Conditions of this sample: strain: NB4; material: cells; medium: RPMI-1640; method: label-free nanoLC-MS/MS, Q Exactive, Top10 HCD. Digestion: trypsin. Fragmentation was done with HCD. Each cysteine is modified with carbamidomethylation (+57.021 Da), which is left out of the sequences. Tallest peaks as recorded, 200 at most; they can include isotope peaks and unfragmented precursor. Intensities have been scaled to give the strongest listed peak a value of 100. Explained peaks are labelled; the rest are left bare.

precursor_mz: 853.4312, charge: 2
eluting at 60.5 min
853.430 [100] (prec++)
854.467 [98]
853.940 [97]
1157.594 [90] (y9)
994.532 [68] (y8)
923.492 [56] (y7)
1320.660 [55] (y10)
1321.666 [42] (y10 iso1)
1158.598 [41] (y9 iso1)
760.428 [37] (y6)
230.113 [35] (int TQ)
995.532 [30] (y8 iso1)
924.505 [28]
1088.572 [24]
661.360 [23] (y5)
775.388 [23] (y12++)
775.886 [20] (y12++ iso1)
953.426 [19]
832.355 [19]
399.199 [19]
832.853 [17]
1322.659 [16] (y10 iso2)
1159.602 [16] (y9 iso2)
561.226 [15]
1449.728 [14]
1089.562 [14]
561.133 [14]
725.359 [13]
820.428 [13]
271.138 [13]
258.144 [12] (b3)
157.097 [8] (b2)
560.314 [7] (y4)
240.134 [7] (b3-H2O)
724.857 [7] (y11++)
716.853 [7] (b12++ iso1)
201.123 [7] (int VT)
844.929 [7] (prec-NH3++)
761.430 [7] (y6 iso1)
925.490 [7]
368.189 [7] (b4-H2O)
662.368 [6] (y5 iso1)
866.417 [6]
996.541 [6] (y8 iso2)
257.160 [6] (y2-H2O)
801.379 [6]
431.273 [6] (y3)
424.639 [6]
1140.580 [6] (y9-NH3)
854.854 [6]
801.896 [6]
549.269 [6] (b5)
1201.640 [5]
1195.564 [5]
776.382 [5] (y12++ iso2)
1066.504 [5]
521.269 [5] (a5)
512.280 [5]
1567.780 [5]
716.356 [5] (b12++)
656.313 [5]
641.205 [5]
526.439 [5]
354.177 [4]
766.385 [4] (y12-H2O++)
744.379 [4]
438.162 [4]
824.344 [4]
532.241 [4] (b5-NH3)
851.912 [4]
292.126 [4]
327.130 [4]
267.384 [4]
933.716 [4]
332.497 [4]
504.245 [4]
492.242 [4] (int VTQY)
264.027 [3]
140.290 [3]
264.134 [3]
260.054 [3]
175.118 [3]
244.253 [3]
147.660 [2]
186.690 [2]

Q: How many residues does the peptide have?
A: 14 residues.

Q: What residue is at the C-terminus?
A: K = lysine.

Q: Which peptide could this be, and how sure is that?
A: GVTQYYAYVTERQK, confident

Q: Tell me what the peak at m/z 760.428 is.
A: m/z 760.428 is due to y6, that is, the last 6 residues (VTERQK), charge 1+.

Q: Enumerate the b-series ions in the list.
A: b2, b3, b5 and b12.

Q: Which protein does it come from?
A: Probable ATP-dependent RNA helicase DDX6 (DDX6, P26196), residues 308 to 321.